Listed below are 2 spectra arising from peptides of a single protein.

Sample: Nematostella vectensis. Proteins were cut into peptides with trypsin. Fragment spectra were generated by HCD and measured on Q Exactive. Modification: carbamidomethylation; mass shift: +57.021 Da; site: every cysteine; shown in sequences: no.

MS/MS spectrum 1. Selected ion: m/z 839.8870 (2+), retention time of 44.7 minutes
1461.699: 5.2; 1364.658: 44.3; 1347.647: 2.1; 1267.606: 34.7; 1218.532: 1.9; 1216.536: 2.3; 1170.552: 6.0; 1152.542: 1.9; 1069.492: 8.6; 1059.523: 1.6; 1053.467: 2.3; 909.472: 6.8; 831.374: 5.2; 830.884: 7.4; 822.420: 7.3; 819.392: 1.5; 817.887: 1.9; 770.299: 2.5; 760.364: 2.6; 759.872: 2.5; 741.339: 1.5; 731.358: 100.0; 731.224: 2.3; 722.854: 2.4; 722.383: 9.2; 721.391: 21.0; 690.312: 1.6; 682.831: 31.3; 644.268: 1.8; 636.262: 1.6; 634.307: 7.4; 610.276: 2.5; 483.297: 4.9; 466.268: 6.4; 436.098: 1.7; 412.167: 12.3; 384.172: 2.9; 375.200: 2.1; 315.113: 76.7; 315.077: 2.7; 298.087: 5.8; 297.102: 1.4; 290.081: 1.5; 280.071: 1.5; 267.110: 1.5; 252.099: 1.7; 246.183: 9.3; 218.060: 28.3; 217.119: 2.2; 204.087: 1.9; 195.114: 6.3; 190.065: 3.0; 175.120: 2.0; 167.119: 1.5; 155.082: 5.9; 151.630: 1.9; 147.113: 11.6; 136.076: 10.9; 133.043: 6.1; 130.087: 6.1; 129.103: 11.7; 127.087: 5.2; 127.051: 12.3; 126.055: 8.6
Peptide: CGPPPTCSTPSAGYVK
Assignment confidence: 99%
Also possible: none
Ions assigned:
y1: 147.113
y2: 246.183
y4: 466.268
y7: 721.391
y9: 909.472
y11: 1170.552
y12: 1267.606
y12^2: 634.307
y13: 1364.658
y13^2: 682.831
y14: 1461.699
y14^2: 731.358
y15^2: 759.872
b2: 218.060
b3: 315.113
b4: 412.167
b7: 770.299
y1-H2O: 129.103
y1-NH3: 130.087
y11-H2O: 1152.542
b3-H2O: 297.102
a1: 133.043
a2: 190.065
a4: 384.172
parent-H2O^2: 830.884
parent-NH3^2: 831.374
int(GP-CO): 127.087
int(GP): 155.082
int(PP-CO): 167.119
int(PP): 195.114
immonium Y: 136.076

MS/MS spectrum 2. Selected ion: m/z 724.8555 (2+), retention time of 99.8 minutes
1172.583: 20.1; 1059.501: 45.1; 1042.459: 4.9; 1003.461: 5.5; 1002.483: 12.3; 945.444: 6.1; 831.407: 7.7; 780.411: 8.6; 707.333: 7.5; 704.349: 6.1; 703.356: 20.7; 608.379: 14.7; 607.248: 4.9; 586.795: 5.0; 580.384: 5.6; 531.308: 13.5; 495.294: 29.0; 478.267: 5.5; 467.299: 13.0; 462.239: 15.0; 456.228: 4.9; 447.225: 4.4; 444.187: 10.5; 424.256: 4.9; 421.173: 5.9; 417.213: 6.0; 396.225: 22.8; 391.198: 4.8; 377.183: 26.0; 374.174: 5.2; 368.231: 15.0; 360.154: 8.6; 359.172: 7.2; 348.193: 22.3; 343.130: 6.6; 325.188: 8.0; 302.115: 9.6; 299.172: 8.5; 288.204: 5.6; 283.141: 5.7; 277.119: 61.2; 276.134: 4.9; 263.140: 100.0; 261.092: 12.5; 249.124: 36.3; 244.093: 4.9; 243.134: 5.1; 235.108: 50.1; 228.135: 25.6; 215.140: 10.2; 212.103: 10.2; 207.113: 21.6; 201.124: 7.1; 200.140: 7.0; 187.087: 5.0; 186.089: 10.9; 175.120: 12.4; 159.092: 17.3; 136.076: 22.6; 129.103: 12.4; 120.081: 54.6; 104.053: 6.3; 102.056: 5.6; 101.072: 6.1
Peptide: FEIGGNQGDGWLR
Assignment confidence: 99%
Also possible: none
Ions assigned:
y1: 175.120
y2: 288.204
y4: 531.308
y6: 703.356
y7: 831.407
y9: 1002.483
y10: 1059.501
y11: 1172.583
y11^2: 586.795
b2: 277.119
b4: 447.225
a2: 249.124
int(IGG): 228.135
immonium Q: 101.072
immonium E: 102.056
immonium F: 120.081
immonium W: 159.092

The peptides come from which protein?
MAM and LDL-receptor class A domain-containing protein (NEMVEDRAFT_v1g239043, A7RL31).